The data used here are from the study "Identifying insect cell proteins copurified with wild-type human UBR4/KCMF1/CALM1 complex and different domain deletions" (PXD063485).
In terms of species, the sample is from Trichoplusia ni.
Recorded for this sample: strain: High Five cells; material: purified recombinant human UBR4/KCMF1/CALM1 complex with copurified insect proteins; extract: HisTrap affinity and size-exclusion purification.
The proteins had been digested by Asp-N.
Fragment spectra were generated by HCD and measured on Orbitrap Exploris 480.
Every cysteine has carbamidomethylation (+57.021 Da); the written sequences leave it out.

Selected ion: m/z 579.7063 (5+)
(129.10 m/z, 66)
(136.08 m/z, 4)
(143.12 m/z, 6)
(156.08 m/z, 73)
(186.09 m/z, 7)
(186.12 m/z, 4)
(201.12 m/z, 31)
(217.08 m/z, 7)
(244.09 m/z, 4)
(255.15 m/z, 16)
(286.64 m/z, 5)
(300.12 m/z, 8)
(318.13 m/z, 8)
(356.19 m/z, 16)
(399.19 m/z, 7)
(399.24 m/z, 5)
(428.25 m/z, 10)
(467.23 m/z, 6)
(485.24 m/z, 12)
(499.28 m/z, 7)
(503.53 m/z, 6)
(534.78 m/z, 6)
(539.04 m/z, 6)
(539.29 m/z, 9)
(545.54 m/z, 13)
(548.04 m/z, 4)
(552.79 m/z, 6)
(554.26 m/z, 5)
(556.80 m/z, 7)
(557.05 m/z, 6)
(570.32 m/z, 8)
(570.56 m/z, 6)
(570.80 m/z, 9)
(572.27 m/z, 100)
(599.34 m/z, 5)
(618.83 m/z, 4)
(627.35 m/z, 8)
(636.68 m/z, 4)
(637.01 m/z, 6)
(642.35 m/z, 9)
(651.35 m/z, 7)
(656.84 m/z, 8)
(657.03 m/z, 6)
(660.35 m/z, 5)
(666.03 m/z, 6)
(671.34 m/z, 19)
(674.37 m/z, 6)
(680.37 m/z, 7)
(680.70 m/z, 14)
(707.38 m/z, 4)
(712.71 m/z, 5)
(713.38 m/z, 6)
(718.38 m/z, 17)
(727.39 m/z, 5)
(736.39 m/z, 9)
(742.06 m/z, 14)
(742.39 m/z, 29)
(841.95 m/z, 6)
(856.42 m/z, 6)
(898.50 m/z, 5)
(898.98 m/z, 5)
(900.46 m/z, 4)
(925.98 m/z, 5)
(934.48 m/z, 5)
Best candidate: DIKAAAGKAAENIKSKAQDGANAVSETVH
Confidence in the match: 99%
Next best: none
PTMs: none
Molecular formula: C121H204N38O44
Calculated mass: 2893.4894 Da
Precursor mass error: +2.0 ppm
Share of listed intensity explained: 63%
Bonds covered: 13 of 28
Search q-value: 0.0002
Precursor neutral mass: 2893.495 Da
Order not fixed by the main ion series: D1-A4, A6-G7, K8-N12, I13-Q18, D19-A21
Ion assignments:
(129.10 m/z, 66) [?]
(136.08 m/z, 4) [?]
(143.12 m/z, 6) [?]
(156.08 m/z, 73) [y1]
(186.09 m/z, 7) [int. AN]
(186.12 m/z, 4) [int. GK]
(201.12 m/z, 31) [a2]
(217.08 m/z, 7) [int. SE]
(244.09 m/z, 4) [int. EN]
(255.15 m/z, 16) [y2]
(286.64 m/z, 5) [y5²⁺]
(300.12 m/z, 8) [int. SET-H2O]
(318.13 m/z, 8) [int. SET]
(356.19 m/z, 16) [y3]
(399.19 m/z, 7) [?]
(399.24 m/z, 5) [?]
(428.25 m/z, 10) [b4]
(467.23 m/z, 6) [y4-H2O]
(485.24 m/z, 12) [y4]
(499.28 m/z, 7) [b5]
(503.53 m/z, 6) [?]
(534.78 m/z, 6) [?]
(539.04 m/z, 6) [?]
(539.29 m/z, 9) [?]
(545.54 m/z, 13) [?]
(548.04 m/z, 4) [?]
(552.79 m/z, 6) [?]
(554.26 m/z, 5) [y5-H2O]
(556.80 m/z, 7) [?]
(557.05 m/z, 6) [?]
(570.32 m/z, 8) [?]
(570.56 m/z, 6) [?]
(570.80 m/z, 9) [b12²⁺]
(572.27 m/z, 100) [y5]
(599.34 m/z, 5) [b18³⁺]
(618.83 m/z, 4) [b13-NH3²⁺]
(627.35 m/z, 8) [b7]
(636.68 m/z, 4) [?]
(637.01 m/z, 6) [?]
(642.35 m/z, 9) [?]
(651.35 m/z, 7) [?]
(656.84 m/z, 8) [?]
(657.03 m/z, 6) [?]
(660.35 m/z, 5) [?]
(666.03 m/z, 6) [?]
(671.34 m/z, 19) [y6]
(674.37 m/z, 6) [?]
(680.37 m/z, 7) [b21³⁺]
(680.70 m/z, 14) [b21³⁺ 13C]
(707.38 m/z, 4) [?]
(712.71 m/z, 5) [?]
(713.38 m/z, 6) [?]
(718.38 m/z, 17) [b22³⁺]
(727.39 m/z, 5) [?]
(736.39 m/z, 9) [?]
(742.06 m/z, 14) [b23³⁺]
(742.39 m/z, 29) [b23³⁺ 13C]
(841.95 m/z, 6) [?]
(856.42 m/z, 6) [y8]
(898.50 m/z, 5) [b18²⁺]
(898.98 m/z, 5) [?]
(900.46 m/z, 4) [?]
(925.98 m/z, 5) [y18-H2O²⁺]
(934.48 m/z, 5) [?]